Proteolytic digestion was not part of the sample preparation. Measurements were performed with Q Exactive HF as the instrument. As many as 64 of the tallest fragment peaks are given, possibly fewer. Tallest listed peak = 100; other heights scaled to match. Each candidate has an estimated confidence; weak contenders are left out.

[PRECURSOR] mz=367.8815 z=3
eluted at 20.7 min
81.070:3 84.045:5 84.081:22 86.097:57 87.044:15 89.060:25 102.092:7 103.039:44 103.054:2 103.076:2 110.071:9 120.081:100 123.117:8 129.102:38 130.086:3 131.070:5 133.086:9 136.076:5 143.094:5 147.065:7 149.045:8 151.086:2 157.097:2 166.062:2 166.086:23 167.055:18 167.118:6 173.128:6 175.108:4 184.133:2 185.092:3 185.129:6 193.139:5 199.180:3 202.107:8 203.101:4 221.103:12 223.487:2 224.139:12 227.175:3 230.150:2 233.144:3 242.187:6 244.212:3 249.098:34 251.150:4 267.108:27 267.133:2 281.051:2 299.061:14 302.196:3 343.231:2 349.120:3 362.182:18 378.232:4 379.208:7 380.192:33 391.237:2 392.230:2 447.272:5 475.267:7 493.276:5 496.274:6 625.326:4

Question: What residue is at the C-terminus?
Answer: F, that is, phenylalanine.

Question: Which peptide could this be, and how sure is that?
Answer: EHLILKTTF
Probability: 99%

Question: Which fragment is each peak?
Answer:
- 166.086: y1
- 267.133: y2
- 496.274: y4
- 267.108: b2
- 380.192: b3
- 493.276: b4
- 249.098: b2-H2O
- 362.182: b3-H2O
- 475.267: b4-H2O
- 175.108: internal TT-CO
- 185.092: internal TT-H2O
- 199.180: internal LI-CO
- 203.101: internal TT
- 227.175: internal LI
- 230.150: internal KT
- 242.187: internal LK
- 251.150: internal HL
- 343.231: internal LKT
- 84.045: immonium E-H2O
- 84.081: immonium K-NH3
- 86.097: immonium L/I
- 110.071: immonium H
- 120.081: immonium F

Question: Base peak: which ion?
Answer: The signal at m/z 120.081 corresponds to immonium F, namely the immonium ion of phenylalanine.